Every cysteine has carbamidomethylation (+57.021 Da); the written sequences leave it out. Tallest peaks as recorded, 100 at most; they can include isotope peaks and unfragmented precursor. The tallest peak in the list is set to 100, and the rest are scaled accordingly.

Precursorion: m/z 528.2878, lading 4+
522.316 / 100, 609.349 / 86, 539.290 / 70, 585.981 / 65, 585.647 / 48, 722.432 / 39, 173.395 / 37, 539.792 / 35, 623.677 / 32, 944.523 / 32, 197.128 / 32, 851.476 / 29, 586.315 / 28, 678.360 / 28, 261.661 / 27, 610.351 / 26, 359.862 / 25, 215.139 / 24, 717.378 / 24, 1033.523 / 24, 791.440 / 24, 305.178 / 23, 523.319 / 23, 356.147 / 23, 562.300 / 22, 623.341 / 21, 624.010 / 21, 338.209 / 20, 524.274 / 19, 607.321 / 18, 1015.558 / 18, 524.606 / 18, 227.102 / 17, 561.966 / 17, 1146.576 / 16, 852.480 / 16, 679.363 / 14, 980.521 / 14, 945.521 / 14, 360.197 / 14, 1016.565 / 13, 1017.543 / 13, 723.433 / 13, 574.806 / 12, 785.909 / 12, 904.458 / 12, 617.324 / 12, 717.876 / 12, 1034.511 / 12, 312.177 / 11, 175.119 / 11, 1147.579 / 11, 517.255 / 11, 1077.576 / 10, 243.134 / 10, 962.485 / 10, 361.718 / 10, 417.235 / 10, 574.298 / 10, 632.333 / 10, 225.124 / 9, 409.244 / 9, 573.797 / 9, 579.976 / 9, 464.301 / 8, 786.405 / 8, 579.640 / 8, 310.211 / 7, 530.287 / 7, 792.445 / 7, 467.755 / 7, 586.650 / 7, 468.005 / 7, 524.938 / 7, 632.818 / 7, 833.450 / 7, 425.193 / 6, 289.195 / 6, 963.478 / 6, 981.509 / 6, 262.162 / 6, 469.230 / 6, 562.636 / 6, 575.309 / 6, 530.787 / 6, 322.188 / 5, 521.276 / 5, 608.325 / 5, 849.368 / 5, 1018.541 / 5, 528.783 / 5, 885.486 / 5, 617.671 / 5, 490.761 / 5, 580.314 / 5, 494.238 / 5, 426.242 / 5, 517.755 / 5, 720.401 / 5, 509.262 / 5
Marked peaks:
175.119  y1
215.139  a2
225.124  b2-H2O
227.102  int(PE)
243.134  b2
261.661  y4++
262.162  y4++ M+1
305.178  y5++
312.177  y2
322.188  int(ALH)
338.209  b3-H2O
356.147  int(PEE)
359.862  y9+++
360.197  y9+++ M+1
361.718  y6++
409.244  b4-H2O
417.235  y7-H2O++
426.242  y7++
467.755  y17++++
468.005  y17++++ M+1
469.230  int(PEEL)
490.761  y8++
522.316  y4
523.319  y4 M+1
524.274  y14+++
524.606  y14+++ M+1
524.938  y14+++ M+2
530.287  y9-H2O++
530.787  y9-H2O++ M+1
539.290  y9++
539.792  y9++ M+1
561.966  y15+++
562.300  y15+++ M+1
562.636  y15+++ M+2
574.806  y10++
575.309  y10++ M+1
585.647  y16+++
585.981  y16+++ M+1
586.315  y16+++ M+2
586.650  y16+++ M+3
609.349  y5
610.351  y5 M+1
623.341  y17+++
623.677  y17+++ M+1
624.010  y17+++ M+2
717.378  y13++
717.876  y13++ M+1
722.432  y6
723.433  y6 M+1
785.909  y14++
786.405  y14++ M+1
851.476  y7
852.480  y7 M+1
944.523  b9-H2O
945.521  b9-H2O M+1
980.521  y8
1015.558  b10-H2O
1016.565  b10-H2O M+1
1077.576  y9
Top candidate: ELLALHGIDAPEELSPLHR (almost certain)
Formula: C94H152N26O29 | Calculated mass: 2109.1219 Da | Intensity explained: 74% | Order not fixed by the main ion series: E1-L2, G7-D9, P16-L17

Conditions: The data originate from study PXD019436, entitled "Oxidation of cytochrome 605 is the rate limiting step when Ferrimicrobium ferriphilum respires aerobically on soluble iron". The analysed material came from Ferrimicrobium acidiphilum DSM 19497. The sample: run type: fraction series; strain: DSM 19497; material: cells; fraction: basic reverse phase fraction 10. Peptides were produced with trypsin as the protease. Instrument used: Orbitrap Fusion. Fragmentation used: HCD.